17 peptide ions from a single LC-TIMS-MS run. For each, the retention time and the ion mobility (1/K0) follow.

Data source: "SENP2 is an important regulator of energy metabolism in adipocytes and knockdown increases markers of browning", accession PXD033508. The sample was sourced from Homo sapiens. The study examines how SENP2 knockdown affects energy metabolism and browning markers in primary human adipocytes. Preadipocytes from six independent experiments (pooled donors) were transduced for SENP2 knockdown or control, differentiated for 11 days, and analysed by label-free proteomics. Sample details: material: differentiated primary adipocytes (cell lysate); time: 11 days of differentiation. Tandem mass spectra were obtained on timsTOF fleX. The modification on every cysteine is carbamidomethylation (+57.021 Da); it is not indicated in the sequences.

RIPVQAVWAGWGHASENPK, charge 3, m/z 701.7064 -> 1/K0 0.978, RT 38.2 min
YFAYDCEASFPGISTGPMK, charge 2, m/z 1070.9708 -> 1/K0 1.172, RT 51.8 min
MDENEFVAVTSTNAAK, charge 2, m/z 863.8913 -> 1/K0 1.061, RT 31.6 min
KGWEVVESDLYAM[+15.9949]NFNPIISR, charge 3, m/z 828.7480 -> 1/K0 0.906, RT 59.7 min
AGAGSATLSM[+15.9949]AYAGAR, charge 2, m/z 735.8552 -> 1/K0 0.967, RT 15.0 min
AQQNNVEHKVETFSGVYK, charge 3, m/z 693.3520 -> 1/K0 0.905, RT 21.7 min
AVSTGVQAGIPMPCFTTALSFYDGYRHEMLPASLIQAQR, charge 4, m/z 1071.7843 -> 1/K0 1.120, RT 78.6 min
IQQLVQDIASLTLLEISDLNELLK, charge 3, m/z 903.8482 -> 1/K0 1.099, RT 81.9 min
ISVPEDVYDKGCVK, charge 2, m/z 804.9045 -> 1/K0 1.042, RT 22.4 min
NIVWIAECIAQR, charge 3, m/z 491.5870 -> 1/K0 0.770, RT 63.0 min
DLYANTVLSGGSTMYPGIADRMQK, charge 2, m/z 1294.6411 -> 1/K0 1.299, RT 53.4 min
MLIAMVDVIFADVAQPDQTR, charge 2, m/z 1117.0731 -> 1/K0 1.321, RT 80.4 min
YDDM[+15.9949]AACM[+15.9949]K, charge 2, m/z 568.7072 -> 1/K0 0.827, RT 4.4 min
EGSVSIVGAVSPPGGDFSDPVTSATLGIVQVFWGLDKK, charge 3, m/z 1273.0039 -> 1/K0 1.311, RT 80.5 min
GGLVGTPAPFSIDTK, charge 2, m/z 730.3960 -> 1/K0 0.978, RT 42.0 min
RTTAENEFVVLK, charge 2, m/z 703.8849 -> 1/K0 0.979, RT 15.9 min
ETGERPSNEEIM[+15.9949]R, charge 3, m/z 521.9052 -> 1/K0 0.757, RT 5.0 min